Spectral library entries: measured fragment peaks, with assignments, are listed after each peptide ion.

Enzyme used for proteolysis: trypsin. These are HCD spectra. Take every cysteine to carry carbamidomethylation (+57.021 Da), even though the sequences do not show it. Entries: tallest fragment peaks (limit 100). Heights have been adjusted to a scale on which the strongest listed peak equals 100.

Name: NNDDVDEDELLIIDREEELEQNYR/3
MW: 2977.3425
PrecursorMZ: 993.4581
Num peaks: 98
212.067 22 b2-NH3
212.092 2
212.104 2
229.094 23 b2
230.077 6 ND internal
238.083 3
245.078 3 DE internal
268.057 2
278.113 2 NY internal
309.083 2
310.067 13
310.215 2
326.149 4
327.094 15 b3-NH3
344.121 13 b3
345.106 5 NDD internal
353.108 2
355.090 4
370.135 2
383.084 3
397.097 2
424.111 5
425.094 14
441.134 3 b4-H2O
442.122 26 b4-NH3
459.148 20 b4
460.142 5
487.196 2
489.136 2
495.182 3
496.172 4
506.149 2
513.194 5
524.164 2
530.221 5 a5
536.296 2
541.191 5 b5-NH3
558.220 3 b5
580.284 8 y4
581.275 2
589.369 4
639.191 3
656.226 2
683.326 23 y10++
709.325 3 y5
740.837 8 y11++
797.380 29 y12++
822.411 6 y6
853.922 25 y13++
887.936 5
910.463 24 y14++
951.448 5 y7
960.394 2
967.008 18 y15++
976.463 3
982.454 2
1022.518 2 y16-H2O++
1031.531 26 y16++
1080.510 5
1081.029 2
1081.499 3
1089.049 25 y17++
1144.557 10 y18-H2O++
1153.569 32 y18++
1171.066 2
1193.556 4
1202.087 8
1202.566 8 y19-NH3++
1209.548 3 y9
1211.076 100 y19++
1216.069 4
1216.568 8
1251.594 2
1252.131 3
1260.611 33 y20++
1309.093 3
1309.613 6 y21-NH3++
1318.126 33 y21++
1365.652 3 y10
1366.643 4 y22-H2O++
1375.640 44 y22++
1416.655 3
1424.651 3
1425.130 3
1432.690 3
1433.641 2
1437.651 7
1438.152 14
1448.732 3
1449.710 6
1450.694 2
1463.637 3 y11-NH3
1563.776 2
1689.822 3 y13-NH3
2030.757 2
2156.011 3
2251.968 3
2987.425 4
Assignment confidence: almost certain, 99%

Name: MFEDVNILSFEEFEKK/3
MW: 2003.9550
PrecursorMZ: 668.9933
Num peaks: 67
173.129 5 LS-CO internal
186.088 9
187.108 8 DV-CO internal
187.144 8
200.140 16 NI-CO internal
201.124 10 LS internal
206.101 26
207.108 5
214.120 10 VN internal
215.102 6 DV internal
227.067 5 ED-H2O internal
228.135 14 NI internal
235.108 12 SF internal
240.134 6
242.150 6
245.077 16 ED internal
249.124 12 FE-CO internal
251.122 100 a2
251.153 7
263.104 7
275.208 11 y2
277.119 15 FE internal
279.116 16 b2
299.171 8
329.146 14 DVN internal
341.219 7 NIL internal
344.148 6 EDV internal
392.142 21 FED internal
405.213 5 FEK internal
406.163 5 FEE internal
412.254 5
424.267 5
428.210 5
440.180 7
442.230 8 DVNI internal
458.190 13 EDVN internal
463.220 6
541.309 5
551.315 5 y4
556.269 4
571.270 6
622.259 6 b5
635.323 5
641.349 18
660.335 5
675.319 5
680.360 10 y5
718.339 9
736.299 10 b6
769.298 6
799.408 6 y13++
809.404 10 y6
810.420 5
849.388 7 b7
863.931 5 y14++
864.937 6
882.419 7
937.487 6
956.473 22 y7
1025.501 5 y8-H2O
1043.507 74 y8
1138.581 7 y9-H2O
1156.588 62 y9
1269.673 10 y10
1383.714 13 y11
1385.741 5
1482.714 6
Assignment confidence: almost certain, 99%

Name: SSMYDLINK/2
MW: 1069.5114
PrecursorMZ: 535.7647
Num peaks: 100
115.088 6
119.093 5
120.081 72
128.107 7
129.067 22
129.103 84 y1-H2O
130.087 23 y1-NH3
133.062 7
136.076 100 Y immonium
143.082 14
143.118 7
145.097 6
147.077 38 a2
147.113 57 y1
157.134 13
159.092 9
173.129 12
175.072 23 b2
175.120 22
183.114 13
185.129 9
188.146 5
191.086 8
199.181 56
200.141 10
201.124 22
204.135 5
209.092 6
209.228 5
215.140 10
223.158 5
226.120 10
227.177 17
228.135 9
229.118 11
233.091 5
233.166 16
238.400 5
240.135 6
243.136 15
244.131 13 y2-NH3
245.166 7
249.160 11
251.150 6
257.140 29
260.198 20
261.157 49 y2
267.116 15
272.137 7
274.121 6
275.122 15
276.156 9
277.157 12
278.116 10 a3
279.095 5
285.136 21
288.103 16 b3-H2O
288.208 5
294.182 37
298.098 8
299.063 6
310.175 7
317.131 5
341.179 6
374.241 13 y3
385.259 10
387.203 7
388.205 13
392.183 11 YDL internal
410.138 12 MYD internal
422.185 6
440.221 6 y7-NH3++
455.266 16
456.265 17
487.326 17 y4
490.255 8
518.298 8
526.315 6
526.765 5 p-H2O++
602.348 24 y5
639.395 7
660.352 7
681.356 14
730.381 9
765.419 44 y6
771.434 5
773.424 9
786.436 25
786.599 5
792.447 7
841.341 9
842.486 6
843.457 14
844.413 26
855.402 8
896.469 26 y7
956.381 9
957.350 5
992.451 5
1093.499 6
Assignment confidence: almost certain, 99%